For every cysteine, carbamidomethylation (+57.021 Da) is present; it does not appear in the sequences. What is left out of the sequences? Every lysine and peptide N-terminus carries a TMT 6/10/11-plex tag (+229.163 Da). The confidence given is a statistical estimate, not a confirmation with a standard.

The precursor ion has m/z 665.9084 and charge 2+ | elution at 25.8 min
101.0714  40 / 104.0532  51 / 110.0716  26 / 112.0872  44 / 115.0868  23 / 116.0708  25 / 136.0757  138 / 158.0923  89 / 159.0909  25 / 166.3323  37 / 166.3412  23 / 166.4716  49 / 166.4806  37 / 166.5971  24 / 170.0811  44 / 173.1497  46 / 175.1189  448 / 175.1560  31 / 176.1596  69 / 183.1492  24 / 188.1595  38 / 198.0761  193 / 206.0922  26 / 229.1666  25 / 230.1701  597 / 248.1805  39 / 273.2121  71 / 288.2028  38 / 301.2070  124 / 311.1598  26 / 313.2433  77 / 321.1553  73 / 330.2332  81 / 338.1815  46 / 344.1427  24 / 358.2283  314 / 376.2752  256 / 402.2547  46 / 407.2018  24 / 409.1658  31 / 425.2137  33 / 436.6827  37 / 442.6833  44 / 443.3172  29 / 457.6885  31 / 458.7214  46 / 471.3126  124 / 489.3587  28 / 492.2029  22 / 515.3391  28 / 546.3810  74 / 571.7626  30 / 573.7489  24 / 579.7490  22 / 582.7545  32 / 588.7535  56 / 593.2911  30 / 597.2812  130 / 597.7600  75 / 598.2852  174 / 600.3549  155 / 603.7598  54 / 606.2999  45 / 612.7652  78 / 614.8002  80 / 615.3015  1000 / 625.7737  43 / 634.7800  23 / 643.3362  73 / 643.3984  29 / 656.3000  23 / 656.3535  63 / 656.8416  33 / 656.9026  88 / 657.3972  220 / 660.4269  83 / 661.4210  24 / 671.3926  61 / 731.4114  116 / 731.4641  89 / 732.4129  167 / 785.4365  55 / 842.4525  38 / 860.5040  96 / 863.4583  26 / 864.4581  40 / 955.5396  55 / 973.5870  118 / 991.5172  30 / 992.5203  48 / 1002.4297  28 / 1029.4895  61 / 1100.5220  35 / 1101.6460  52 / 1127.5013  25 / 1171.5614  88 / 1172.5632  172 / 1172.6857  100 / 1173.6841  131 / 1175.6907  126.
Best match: QLEANGLK
Est. probability: 0.99
PTMs: only the fixed ones
Formula: C53[13C]8H105N13[15N]2O17
Error: +0.0 ppm
Peak labels:
101.0714: imm. Q
230.1701: tag ion
330.2332: a(1)
358.2283: b(1)
376.2752: y(1)
443.3172: a(2)
471.3126: b(2)
489.3587: y(2)
546.3810: y(3)
600.3549: b(3)
643.3984: y(4)-17
656.9026: precursor-18^2
657.3972: precursor-17^2
660.4269: y(4)
671.3926: b(4)
731.4641: y(5)
785.4365: b(5)
842.4525: b(6)
860.5040: y(6)
955.5396: b(7)
973.5870: y(7)

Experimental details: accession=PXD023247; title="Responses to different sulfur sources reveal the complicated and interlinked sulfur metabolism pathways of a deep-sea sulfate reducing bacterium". The sample is from Oceanidesulfovibrio marinus. Experimental condition: run type: fraction series; strain: CS1; material: cells. The peptides come from proteins digested with trypsin. How were the spectra acquired? On Q Exactive Plus, using HCD.